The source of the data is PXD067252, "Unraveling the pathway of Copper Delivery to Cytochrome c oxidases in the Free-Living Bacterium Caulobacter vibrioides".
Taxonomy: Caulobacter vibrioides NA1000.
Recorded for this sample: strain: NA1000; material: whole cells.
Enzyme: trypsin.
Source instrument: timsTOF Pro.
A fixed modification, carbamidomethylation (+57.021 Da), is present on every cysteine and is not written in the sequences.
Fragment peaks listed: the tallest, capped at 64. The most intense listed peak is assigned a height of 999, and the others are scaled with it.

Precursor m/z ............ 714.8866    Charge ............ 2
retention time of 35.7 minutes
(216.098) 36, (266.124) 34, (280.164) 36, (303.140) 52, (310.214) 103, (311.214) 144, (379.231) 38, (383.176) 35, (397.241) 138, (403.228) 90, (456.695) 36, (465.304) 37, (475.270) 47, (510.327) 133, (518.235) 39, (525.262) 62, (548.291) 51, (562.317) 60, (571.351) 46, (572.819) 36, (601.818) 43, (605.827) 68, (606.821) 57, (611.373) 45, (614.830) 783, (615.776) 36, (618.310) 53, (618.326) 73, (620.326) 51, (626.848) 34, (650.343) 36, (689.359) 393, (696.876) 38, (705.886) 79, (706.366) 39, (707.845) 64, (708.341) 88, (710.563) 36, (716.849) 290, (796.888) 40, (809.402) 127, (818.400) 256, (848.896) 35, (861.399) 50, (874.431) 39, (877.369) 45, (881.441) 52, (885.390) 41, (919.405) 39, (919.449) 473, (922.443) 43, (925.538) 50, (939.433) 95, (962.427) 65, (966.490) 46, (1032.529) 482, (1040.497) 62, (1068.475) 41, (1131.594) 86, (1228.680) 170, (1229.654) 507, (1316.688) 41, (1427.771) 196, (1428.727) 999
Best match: LSPVLTEASQLDR
Assignment confidence: very strong
Elemental formula: C61H105N17O22 | Calculated mass: 1427.7620 Da | Precursor error: -2.4 ppm | Matched intensity: 44% | Protein match: Uncharacterized protein (CCNA_02836, A0A0H3CA41) | Location: 44-56 | Observed mass: 1427.759 Da
Ions assigned: 216.098 internal SQ, 280.164 b3-18, 310.214 internal PVL, 379.231 b4-18, 397.241 b4, 403.228 y3, 510.327 b5, 605.827 y11-18^2, 611.373 b6, 614.830 y11^2, 618.326 y5, 689.359 y6, 705.886 precursor-18^2, 706.366 precursor-17^2, 818.400 y7, 919.449 y8, 1032.529 y9, 1131.594 y10